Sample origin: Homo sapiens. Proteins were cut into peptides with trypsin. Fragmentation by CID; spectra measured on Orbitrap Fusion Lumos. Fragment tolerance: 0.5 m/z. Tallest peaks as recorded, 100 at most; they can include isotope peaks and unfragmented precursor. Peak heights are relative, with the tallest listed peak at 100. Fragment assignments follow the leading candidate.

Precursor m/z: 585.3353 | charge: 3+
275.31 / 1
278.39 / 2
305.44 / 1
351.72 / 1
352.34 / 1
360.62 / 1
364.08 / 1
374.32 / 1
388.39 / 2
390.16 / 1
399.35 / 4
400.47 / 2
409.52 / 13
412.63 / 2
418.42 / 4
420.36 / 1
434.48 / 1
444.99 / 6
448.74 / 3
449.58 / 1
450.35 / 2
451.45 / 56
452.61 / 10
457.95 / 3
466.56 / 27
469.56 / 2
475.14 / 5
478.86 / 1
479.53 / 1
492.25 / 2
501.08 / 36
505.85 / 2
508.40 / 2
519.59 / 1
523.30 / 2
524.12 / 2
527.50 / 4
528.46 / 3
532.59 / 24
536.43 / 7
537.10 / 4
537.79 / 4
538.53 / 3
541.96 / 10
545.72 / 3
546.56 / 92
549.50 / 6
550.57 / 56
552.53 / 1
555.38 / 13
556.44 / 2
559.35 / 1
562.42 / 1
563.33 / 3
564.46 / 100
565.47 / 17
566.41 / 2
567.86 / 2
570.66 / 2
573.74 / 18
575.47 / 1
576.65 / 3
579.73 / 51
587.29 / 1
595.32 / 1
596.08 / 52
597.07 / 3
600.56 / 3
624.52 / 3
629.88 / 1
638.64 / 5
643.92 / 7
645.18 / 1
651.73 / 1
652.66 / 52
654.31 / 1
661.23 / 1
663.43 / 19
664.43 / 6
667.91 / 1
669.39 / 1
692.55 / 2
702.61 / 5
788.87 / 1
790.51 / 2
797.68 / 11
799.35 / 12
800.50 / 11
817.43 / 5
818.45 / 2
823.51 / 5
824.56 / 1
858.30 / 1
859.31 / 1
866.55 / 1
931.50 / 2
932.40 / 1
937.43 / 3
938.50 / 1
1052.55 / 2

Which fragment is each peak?
409.52 = b4²⁺, 418.42 = b1, 451.45 = y1, 452.61 = y1 iso1, 466.56 = b5²⁺, 469.56 = y5²⁺, 546.56 = b6²⁺, 555.38 = b2, 556.44 = b2 iso1, 564.46 = y2, 565.47 = y2 iso1, 579.73 = prec-H2O³⁺, 596.08 = b7²⁺, 600.56 = y7²⁺, 652.66 = b8²⁺, 663.43 = y3, 664.43 = y3 iso1, 702.61 = b3, 799.35 = b4-H2O, 817.43 = b4, 818.45 = b4 iso1, 823.51 = y4, 824.56 = y4 iso1, 931.50 = b5, 932.40 = b5 iso1, 937.43 = y5, 938.50 = y5 iso1

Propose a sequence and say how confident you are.
(+304.21)-LHFDNC(+57.02)VLK(+304.21)
P(correct): 0.99

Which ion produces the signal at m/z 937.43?
m/z 937.43 = y5; the last 5 residues (NCVLK), charge 1+.